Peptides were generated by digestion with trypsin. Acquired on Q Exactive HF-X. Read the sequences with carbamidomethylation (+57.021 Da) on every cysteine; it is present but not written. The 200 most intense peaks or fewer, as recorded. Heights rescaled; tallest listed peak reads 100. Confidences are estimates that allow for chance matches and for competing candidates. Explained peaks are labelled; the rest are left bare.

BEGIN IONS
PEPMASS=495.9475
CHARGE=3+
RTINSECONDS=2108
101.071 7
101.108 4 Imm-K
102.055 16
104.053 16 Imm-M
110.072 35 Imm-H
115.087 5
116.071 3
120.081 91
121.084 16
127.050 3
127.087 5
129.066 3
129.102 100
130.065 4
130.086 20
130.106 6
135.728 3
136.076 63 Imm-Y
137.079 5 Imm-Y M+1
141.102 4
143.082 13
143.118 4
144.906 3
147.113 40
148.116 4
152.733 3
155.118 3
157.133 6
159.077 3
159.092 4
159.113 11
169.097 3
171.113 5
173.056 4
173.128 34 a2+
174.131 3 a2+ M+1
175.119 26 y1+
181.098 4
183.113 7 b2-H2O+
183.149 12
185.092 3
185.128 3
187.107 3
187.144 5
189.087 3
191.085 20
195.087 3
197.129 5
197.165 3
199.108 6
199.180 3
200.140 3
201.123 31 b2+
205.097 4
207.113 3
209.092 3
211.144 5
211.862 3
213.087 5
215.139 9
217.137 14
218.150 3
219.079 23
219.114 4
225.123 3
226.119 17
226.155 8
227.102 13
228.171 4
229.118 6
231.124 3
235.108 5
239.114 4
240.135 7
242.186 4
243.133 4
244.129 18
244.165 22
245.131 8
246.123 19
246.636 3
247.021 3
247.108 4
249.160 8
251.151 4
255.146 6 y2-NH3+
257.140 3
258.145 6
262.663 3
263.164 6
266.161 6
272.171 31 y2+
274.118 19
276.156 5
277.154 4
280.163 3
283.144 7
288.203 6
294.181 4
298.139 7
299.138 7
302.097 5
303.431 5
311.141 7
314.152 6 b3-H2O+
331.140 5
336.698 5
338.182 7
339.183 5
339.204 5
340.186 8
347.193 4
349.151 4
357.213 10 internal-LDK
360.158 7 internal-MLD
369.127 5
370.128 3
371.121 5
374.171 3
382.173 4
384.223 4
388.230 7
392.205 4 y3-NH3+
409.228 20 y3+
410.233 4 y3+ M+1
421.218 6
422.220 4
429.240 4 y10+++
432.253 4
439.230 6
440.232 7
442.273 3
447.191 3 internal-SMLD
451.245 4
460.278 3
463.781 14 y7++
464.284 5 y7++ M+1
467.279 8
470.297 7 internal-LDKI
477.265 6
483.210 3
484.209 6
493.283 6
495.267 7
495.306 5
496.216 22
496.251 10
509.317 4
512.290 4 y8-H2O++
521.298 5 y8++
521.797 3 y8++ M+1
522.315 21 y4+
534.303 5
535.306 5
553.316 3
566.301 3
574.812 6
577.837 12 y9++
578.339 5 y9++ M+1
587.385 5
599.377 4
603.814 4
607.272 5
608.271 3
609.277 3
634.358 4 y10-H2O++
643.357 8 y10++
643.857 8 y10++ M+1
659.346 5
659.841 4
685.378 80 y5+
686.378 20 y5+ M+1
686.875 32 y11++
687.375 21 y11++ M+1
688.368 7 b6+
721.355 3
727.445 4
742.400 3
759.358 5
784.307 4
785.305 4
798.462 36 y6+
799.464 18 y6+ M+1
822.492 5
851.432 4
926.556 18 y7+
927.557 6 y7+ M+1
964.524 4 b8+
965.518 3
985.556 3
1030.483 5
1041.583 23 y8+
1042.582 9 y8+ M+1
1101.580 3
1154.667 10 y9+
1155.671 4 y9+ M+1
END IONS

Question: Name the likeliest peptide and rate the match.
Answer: ISMLDKIYIHPR, very high, 99%